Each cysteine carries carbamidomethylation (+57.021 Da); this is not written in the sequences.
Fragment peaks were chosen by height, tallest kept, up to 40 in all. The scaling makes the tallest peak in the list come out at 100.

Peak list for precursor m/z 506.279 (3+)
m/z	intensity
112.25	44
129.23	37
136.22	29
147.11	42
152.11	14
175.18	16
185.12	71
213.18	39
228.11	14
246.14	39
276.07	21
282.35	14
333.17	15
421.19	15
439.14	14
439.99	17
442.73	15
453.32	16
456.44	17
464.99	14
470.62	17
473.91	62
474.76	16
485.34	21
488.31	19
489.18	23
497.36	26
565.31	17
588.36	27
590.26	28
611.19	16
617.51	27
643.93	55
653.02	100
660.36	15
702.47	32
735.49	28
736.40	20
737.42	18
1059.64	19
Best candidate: LVESDGKAKLDDVK
Confidence: 0.90
Competing matches: none
PTMs: none; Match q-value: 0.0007; Residues whose order the peaks leave open: S4-K9, L10-D12
Annotation: 129.23 -> y1-H2O | 147.11 -> y1 | 185.12 -> a2 | 213.18 -> b2 | 228.11 -> y2-H2O | 246.14 -> y2 | 464.99 -> b9^2 | 588.36 -> y11^2 | 643.93 -> y12-H2O^2 | 653.02 -> y12^2 | 702.47 -> y13^2

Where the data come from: Source species: Methylorubrum extorquens PA1. Sample details: strain: PA1; material: bacterial cells. The peptides come from proteins digested with trypsin. Spectra were acquired by HCD fragmentation; the instrument was Orbitrap Fusion. Fragment tolerance: 0.5 m/z.